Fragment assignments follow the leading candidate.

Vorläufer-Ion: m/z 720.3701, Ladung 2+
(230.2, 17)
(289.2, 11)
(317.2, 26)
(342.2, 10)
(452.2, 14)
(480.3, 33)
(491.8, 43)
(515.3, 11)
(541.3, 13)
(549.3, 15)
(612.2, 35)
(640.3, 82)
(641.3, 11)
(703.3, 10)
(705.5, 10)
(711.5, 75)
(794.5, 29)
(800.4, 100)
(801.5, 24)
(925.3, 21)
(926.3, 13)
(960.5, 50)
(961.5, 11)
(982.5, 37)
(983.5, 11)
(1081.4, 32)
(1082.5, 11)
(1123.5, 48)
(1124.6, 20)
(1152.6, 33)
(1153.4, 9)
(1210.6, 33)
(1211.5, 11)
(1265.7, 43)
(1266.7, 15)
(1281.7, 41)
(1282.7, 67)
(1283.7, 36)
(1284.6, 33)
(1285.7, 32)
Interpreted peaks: 289.2: a1 | 317.2: b1 | 342.2: y3-NH3 | 452.2: a2 | 480.3: b2 | 515.3: y5 | 612.2: a3 | 640.3: b3 | 641.3: b3 isotope | 703.3: y7 | 711.5: precursor-H2O++ | 794.5: b5 | 800.4: y8 | 801.5: y8 isotope | 925.3: b6 | 926.3: b6 isotope | 960.5: y9 | 961.5: y9 isotope | 982.5: b7 | 983.5: b7 isotope | 1081.4: b8 | 1082.5: b8 isotope | 1123.5: y10 | 1124.6: y10 isotope | 1152.6: b9 | 1153.4: b9 isotope | 1265.7: b10 | 1266.7: b10 isotope
What it could be:
1) [+229.1629]-SYC[+57.0215]PGMGVALR (confident)
Modifications: a TMT 6/10/11-plex tag on the N-terminus and carbamidomethylation on C3; Chemical formula: C59[13C]4H103N16[15N]O17S2; Mass error: -0.5 ppm; Share of listed intensity explained: 70%; Bond coverage: 10 of 10; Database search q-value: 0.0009; Order not shown by the fragments: none

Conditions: The sample analysed here came from Homo sapiens. Conditions of this sample: material: cells (streptavidin-enriched proximity-labeled proteins); genotype: doxycycline-inducible AT1R-APEX overexpression; extract: biotin-streptavidin enrichment; method: TMT multiplexed labeling, Orbitrap. The proteins underwent trypsin digestion. Ion dissociation was performed by CID. Fragments were measured at unit resolution, so match them within 0.5 m/z.